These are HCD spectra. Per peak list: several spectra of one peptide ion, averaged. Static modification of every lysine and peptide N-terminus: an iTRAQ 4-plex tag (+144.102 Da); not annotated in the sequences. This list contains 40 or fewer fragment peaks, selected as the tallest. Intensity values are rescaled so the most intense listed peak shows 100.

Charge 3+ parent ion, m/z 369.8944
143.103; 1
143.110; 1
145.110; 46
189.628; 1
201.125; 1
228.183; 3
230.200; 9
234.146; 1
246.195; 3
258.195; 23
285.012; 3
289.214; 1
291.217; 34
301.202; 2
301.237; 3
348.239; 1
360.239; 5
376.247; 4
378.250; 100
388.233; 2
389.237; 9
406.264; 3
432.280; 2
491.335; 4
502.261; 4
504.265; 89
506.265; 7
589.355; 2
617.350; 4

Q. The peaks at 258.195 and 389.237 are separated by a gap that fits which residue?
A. Observed 131.042, residue mass 131.040, matched to methionine (M).

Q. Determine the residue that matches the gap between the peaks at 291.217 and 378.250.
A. It works out to 87.033, which fits serine (S) (residue mass 87.032).

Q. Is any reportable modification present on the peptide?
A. No, nothing to report.

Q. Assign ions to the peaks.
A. 291.217 = y1 +K | 378.250 = y2 +S | 189.628 = y2^2 | 491.335 = y3 +L | 258.195 = b1 +L | 389.237 = b2 +M | 504.265 = b3 +D | 617.350 = b4 +L | 360.239 = y2-H2O | 230.200 = a1 | 589.355 = a4 | 201.125 = internal LS | 145.110 = tag ion

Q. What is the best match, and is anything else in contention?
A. LMDLLSK
Est. probability: 99%
Alternative assignments: none